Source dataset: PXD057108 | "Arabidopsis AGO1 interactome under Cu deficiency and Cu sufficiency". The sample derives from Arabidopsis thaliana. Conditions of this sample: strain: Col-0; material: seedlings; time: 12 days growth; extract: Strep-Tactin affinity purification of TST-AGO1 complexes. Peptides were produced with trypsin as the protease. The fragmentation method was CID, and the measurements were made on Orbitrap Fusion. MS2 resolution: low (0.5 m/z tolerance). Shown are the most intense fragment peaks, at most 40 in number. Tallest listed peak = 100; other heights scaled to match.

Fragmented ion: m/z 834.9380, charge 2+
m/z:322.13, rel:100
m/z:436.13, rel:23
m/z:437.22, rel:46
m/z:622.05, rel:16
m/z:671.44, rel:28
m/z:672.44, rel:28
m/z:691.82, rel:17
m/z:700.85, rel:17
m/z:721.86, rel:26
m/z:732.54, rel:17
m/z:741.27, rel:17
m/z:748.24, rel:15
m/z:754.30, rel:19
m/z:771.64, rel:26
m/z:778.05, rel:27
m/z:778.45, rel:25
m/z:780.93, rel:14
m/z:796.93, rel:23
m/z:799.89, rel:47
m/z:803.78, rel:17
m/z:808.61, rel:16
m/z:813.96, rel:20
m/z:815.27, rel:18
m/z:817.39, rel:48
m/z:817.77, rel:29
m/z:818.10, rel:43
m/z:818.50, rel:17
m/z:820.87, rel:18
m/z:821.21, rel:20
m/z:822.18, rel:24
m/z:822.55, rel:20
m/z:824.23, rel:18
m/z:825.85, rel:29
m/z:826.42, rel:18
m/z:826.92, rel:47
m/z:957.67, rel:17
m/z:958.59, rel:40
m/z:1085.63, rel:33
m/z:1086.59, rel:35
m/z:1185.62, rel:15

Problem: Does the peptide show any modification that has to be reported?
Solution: The answer is no.

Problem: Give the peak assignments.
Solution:
y5: 671.44
y8: 957.67
y9: 1085.63
y12^2: 721.86
y13^2: 778.45
b7-H2O: 808.61
p-H2O^2: 825.85
p-NH3^2: 826.92

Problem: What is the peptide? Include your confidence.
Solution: ILEEVKNGDYVAYR (near certain, 99%)

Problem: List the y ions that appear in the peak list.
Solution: y5, y8, y9, y12 and y13.